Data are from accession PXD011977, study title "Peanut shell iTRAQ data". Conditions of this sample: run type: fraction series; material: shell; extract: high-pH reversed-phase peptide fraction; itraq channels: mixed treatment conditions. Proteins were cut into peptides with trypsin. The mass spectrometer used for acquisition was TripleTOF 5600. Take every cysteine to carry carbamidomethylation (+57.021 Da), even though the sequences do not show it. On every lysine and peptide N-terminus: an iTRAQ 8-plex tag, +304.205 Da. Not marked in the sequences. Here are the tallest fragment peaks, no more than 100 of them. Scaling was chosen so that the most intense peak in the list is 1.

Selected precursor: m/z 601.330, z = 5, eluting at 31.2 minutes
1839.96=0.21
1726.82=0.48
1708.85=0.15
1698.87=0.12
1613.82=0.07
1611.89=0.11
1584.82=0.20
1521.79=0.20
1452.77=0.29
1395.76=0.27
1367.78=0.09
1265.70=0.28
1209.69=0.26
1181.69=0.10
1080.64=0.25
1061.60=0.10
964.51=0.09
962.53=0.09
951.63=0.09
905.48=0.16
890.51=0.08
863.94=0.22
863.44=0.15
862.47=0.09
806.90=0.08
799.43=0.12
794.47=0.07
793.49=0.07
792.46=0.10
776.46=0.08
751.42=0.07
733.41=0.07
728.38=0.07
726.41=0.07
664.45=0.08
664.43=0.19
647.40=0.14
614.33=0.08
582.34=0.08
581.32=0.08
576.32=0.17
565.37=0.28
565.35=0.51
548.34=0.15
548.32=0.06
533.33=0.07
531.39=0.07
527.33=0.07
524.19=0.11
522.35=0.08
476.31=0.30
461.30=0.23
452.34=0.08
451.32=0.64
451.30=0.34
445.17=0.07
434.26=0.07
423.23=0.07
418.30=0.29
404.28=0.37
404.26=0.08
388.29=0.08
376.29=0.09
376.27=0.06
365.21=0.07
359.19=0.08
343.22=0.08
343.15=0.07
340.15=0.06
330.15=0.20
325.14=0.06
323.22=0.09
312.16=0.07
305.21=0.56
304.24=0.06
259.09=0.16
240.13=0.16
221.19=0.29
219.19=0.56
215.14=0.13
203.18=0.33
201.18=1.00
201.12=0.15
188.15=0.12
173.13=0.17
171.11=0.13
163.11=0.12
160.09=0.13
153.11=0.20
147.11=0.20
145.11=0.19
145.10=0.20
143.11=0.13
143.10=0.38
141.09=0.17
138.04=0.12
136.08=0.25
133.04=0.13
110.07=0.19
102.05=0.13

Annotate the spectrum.
451.32 [y1], 565.35 [y2], 664.43 [y3], 582.34 [y8++], 404.28 [b1], 476.31 [b3++], 1080.64 [b4], 1209.69 [b5], 1395.76 [b7], 1452.77 [b8], 806.90 [b9++], 1726.82 [b10], 863.94 [b10++], 1839.96 [b11], 548.34 [y2-NH3], 647.40 [y3-NH3], 1708.85 [b10-H2O], 376.29 [a1], 1181.69 [a5], 133.04 [immonium C(cam)], 305.21 [intact tag]

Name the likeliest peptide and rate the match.
VKDEEGEGCNILGSLEVNK - 0.99

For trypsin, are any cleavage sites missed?
The missed-cleavage count is 1, with no cut after K2.

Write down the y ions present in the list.
y1, y2, y3 and y8.